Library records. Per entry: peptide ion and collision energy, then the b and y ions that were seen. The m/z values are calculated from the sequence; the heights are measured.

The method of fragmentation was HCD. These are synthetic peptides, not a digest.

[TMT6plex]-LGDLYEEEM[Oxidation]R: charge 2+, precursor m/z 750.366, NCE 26
175.1190	140	y1
322.1544	539	y2
343.2543	270	b1
451.1969	190	y3
515.3027	999	b3
580.2396	230	y4
628.3867	60	b4
791.4501	140	b5
920.4927	350	b6
985.4295	589	y7
1049.5353	310	b7
1157.4779	160	y9
1178.5779	679	b8

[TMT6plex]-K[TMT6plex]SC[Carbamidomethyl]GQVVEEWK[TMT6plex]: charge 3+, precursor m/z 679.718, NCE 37
294.2177	20	b1(2+)
337.7337	20	b2(2+)
376.2757	310	y1
417.7490	60	b3(2+)
446.2598	110	b4(2+)
509.7922	90	y6(2+)
510.2891	999	b5(2+)
559.8232	539	b6(2+)
562.3550	320	y2
587.4281	50	b1
609.3575	240	b7(2+)
673.8788	220	b8(2+)
691.3976	220	y3
738.4001	150	b9(2+)
820.4402	330	y4
831.4397	20	b10(2+)
891.5123	40	b4
919.5087	240	y5
1018.5771	90	y6
1019.5708	150	b5
1118.6393	60	b6
1203.6571	30	y8
1217.7076	30	b7
1346.7502	30	b8
1450.7197	30	y10
1475.7928	30	b9

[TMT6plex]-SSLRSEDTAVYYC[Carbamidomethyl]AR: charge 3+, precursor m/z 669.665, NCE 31
175.1190	130	y1
246.1561	30	y2
317.2022	10	b1
337.2133	100	b4(2+)
366.6603	10	y5(2+)
380.7294	20	b5(2+)
404.2343	20	b2
406.1867	40	y3
445.2507	100	b6(2+)
502.7641	999	b7(2+)
517.3184	30	b3
553.2880	40	b8(2+)
569.2501	70	y4
588.8065	100	b9(2+)
638.3408	170	b10(2+)
719.8724	110	b11(2+)
732.3134	90	y5
801.4041	40	b12(2+)
831.3818	40	y6
881.4194	20	b13(2+)
902.4189	30	y7
916.9379	20	b14(2+)
1003.4666	110	y8
1118.4935	10	y9

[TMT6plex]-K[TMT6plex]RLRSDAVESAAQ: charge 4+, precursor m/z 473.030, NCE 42
147.0764	639	y1
218.1135	120	y2
338.2430	30	b4(3+)
367.2537	20	b5(3+)
372.2682	10	b2(2+)
405.5960	999	b6(3+)
429.2750	210	b7(3+)
462.2978	180	b8(3+)
505.3120	629	b9(3+)
506.8608	30	b4(2+)
534.3227	420	b10(3+)
550.3768	30	b5(2+)
558.0017	80	b11(3+)
607.8903	270	b6(2+)
643.4089	110	b7(2+)
692.9431	80	b8(2+)
757.4644	220	b9(2+)
800.9804	90	b10(2+)
836.4990	20	b11(2+)

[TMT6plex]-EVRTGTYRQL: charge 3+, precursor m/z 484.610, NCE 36
132.1019	318	y1
307.6948	545	b3(2+)
340.6899	182	y5(2+)
358.2186	91	b4(2+)
359.2128	908	b1
437.2532	500	b6(2+)
458.2812	409	b2
518.7849	636	b7(2+)
547.3093	999	y9(2+)
579.3250	409	y4
596.8354	318	b8(2+)
680.3726	227	y5
737.3940	500	y6
838.4418	409	y7

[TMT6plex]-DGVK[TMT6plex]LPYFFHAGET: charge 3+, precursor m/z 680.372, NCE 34
345.1971	60	b1
377.1667	10	y4
429.7761	110	b4(2+)
486.3181	320	b5(2+)
501.2870	30	b3
514.2256	100	y5
534.8445	40	b6(2+)
616.3762	549	b7(2+)
661.2940	20	y6
689.9104	879	b8(2+)
763.4446	999	b9(2+)
831.9741	40	b10(2+)
858.5449	20	b4
971.6290	20	b5
1068.4785	20	y9

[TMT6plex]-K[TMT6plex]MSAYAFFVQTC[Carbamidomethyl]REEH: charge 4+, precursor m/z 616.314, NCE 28
156.0768	589	y1
285.1194	40	y2
294.2177	30	b1(2+)
359.7379	20	b2(2+)
403.2539	20	b3(2+)
416.1743	40	y6(2+)
438.7725	50	b4(2+)
480.2036	60	y7(2+)
520.3041	120	b5(2+)
529.7378	60	y8(2+)
555.8228	569	b6(2+)
570.2631	20	y4
587.4281	10	b1
603.2720	30	y9(2+)
629.3569	999	b7(2+)
683.6987	30	b13(3+)
702.8911	509	b8(2+)
726.7128	160	b14(3+)
730.2937	70	y5
752.4254	130	b9(2+)
769.7271	450	b15(3+)
816.4547	20	b10(2+)
831.3414	160	y6
959.4000	160	y7
1058.4684	40	y8
1110.6382	10	b6
1205.5367	20	y9
1257.7065	10	b7

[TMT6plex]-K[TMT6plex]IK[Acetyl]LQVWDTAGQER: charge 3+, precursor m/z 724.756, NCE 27
175.1190	170	y1
294.2177	30	b1(2+)
350.7597	80	b2(2+)
435.8125	380	b3(2+)
489.2416	80	y4
492.3545	360	b4(2+)
556.3838	909	b5(2+)
560.2787	50	y5
605.9180	999	b6(2+)
661.3264	599	y6
698.9576	240	b7(2+)
756.4711	899	b8(2+)
776.3533	240	y7
806.9950	60	b9(2+)
842.5135	100	b10(2+)
871.0243	60	b11(2+)
935.0536	30	b12(2+)
962.4326	380	y8
983.7018	30	b4
999.5748	110	b13(2+)
1061.5011	120	y9
1189.5596	80	y10
1210.8287	50	b6
1302.6437	60	y11
1472.7493	30	y12

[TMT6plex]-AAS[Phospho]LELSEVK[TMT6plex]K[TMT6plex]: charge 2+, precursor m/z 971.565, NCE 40
301.2073	999	b1
372.2444	559	b2
376.2757	819	y1
524.8420	40	y5(2+)
581.3840	50	y6(2+)
733.5336	420	y2
781.3694	30	b5
832.6021	240	y3
961.6447	110	y4
1048.6766	230	y5
1161.7607	180	y6
1290.8033	70	y7
1403.8873	50	y8

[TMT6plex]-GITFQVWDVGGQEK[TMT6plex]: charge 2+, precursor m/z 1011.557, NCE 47
287.1917	999	b1
376.2757	300	y1
400.2757	609	b2
501.3234	549	b3
505.3183	90	y2
633.3769	20	y3
648.3918	210	b4
690.3984	50	y4
747.4199	80	y5
776.4504	280	b5
846.4882	50	y6
875.5188	40	b6
961.5152	10	y7
1176.6251	20	b8